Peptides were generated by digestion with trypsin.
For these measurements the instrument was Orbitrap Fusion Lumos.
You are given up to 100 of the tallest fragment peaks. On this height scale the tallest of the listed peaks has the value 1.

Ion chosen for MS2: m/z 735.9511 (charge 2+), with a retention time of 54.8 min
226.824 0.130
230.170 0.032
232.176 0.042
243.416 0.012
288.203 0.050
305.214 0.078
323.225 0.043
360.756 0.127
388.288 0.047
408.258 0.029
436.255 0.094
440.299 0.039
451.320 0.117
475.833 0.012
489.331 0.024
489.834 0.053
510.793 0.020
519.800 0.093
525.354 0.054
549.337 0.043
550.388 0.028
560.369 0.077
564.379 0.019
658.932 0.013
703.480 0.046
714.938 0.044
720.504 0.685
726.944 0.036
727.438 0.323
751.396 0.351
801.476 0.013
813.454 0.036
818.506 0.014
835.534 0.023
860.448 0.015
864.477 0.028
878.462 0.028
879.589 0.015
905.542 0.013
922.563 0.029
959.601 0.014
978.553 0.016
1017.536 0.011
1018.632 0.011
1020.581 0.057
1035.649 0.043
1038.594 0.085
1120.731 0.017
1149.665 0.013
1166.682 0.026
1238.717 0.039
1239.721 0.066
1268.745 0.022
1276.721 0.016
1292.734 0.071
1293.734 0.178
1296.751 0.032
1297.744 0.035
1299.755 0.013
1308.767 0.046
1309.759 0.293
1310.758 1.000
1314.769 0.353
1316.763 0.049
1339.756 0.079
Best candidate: [TMTpro]-MISDIRK[TMTpro]
P(correct): 0.99
Modified residues: a TMTpro tag on the N-terminus and a TMTpro tag on K7 | Calculated mass: 1469.8885 Da | Mass error: -0.6 ppm | Intensity explained: 37% | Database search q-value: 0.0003 | Neutral mass: 1469.888 Da | Order not fixed by the main ion series: none
What each peak is: 451.320 [y1]; 720.504 [y3]; 835.534 [y4]; 922.563 [y5]; 1035.649 [y6]; 436.255 [b1]; 549.337 [b2]; 751.396 [b4]; 864.477 [b5]; 1020.581 [b6]; 510.793 [b6++]; 703.480 [y3-NH3]; 818.506 [y4-NH3]; 905.542 [y5-NH3]; 408.258 [a1]; 726.944 [precursor-H2O++]; 727.438 [precursor-NH3++]; 305.214 [tag ion]